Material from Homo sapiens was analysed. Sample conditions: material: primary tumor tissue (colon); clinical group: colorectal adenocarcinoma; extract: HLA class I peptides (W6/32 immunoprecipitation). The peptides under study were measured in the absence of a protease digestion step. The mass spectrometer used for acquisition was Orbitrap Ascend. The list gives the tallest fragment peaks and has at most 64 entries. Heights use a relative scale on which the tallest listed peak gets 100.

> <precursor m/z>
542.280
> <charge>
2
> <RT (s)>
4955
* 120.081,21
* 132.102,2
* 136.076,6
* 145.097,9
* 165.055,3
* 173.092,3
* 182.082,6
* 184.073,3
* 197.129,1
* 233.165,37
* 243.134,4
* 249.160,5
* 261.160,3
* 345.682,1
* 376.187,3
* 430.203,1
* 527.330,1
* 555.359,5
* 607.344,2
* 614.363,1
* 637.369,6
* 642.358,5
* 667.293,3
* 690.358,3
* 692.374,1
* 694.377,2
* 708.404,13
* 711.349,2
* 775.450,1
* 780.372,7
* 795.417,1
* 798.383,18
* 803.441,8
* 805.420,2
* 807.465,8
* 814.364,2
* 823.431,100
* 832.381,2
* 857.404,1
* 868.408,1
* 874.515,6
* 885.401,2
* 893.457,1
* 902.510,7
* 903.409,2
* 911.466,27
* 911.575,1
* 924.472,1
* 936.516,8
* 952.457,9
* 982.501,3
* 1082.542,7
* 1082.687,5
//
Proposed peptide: TAISRYMEL
ID confidence: 99%
Modified residues: none
Monoisotopic mass: 1082.5430 Da
Explained intensity: 24%
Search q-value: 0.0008
Protein's organism: Homo sapiens
Order not fixed by the main ion series: R5-Y6, M7-E8
Fragment assignments:
y1 132.10
Imm-Y 136.08
a2 145.10
b2 173.09
y2-H2O 243.13
b6 692.37
y5 711.35
y6-H2O 780.37
y6 798.38
y7-H2O 893.46
y7 911.47
b8 952.46
y8 982.50
Likely co-fragmented peptide: FIDASRLVY, charge 2, m/z 542.30; its peaks: y1 182.08, b2 261.16, b3 376.19, y5 637.37, b6 690.36, y6 708.40, b7 803.44, y7 823.43, b8 902.51, y8 936.52